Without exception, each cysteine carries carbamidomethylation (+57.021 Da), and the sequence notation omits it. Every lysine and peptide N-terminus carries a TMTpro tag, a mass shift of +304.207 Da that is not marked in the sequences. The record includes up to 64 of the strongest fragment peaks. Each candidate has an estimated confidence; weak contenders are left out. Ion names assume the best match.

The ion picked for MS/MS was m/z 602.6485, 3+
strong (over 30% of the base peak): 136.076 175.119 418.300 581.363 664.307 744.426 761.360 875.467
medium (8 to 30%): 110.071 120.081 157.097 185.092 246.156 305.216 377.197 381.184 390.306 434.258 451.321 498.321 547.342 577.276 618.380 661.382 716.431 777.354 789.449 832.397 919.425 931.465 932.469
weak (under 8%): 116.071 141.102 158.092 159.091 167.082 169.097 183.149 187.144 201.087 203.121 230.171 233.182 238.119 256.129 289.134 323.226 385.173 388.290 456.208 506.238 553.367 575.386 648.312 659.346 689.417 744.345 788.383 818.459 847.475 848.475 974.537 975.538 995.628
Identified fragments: imm(Y) (136.08), internal-AP-CO (141.10), internal-PS-CO (157.10), y1-NH3 (158.09), internal-PS-H2O (167.08), internal-AP (169.10), y1 (175.12), internal-PS (185.09), internal-AE (201.09), internal-APS-H2O (238.12), internal-APS (256.13), y2-NH3 (289.13), cleaved tag (305.22), y3 (377.20), y7++ (381.18), internal-PSAE (385.17), a1 (390.31), b1 (418.30), internal-PSAEA (456.21), y4 (506.24), a2 (553.37), y5 (577.28), b2 (581.36), y6 (664.31), a3 (716.43), b3 (744.43), y7 (761.36), y8 (832.40), a4 (847.48), b4 (875.47), y9 (931.47), b5 (974.54)
Best candidate: LYYMVAPSAEAMR
Confidence: very high
PTMs: only the fixed ones
Calculated mass: 1804.9177 Da
Share of listed intensity explained: 70%
Organism: Homo sapiens
Observed mass: 1804.924 Da
Order not shown by the fragments: A11-M12

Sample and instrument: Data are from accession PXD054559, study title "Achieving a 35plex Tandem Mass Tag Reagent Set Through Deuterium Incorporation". The sample analysed here came from Homo sapiens. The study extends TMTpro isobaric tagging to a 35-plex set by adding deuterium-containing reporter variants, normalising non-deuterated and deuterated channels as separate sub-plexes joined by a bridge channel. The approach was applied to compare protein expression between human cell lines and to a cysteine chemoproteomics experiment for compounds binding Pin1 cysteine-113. Cell lysis in 8 M urea/EPPS, reduction (TCEP), alkylation (iodoacetamide), chloroform-methanol precipitation, Lys-C/trypsin digestion, TMTpro/TMTproD labelling with bridge channel, pooling, Sep-Pak desalting; Orbitrap Exploris 480 / Eclipse LC-MS/MS. Experimental condition: material: cells. Protease for the digest: trypsin. Frag. method: HCD.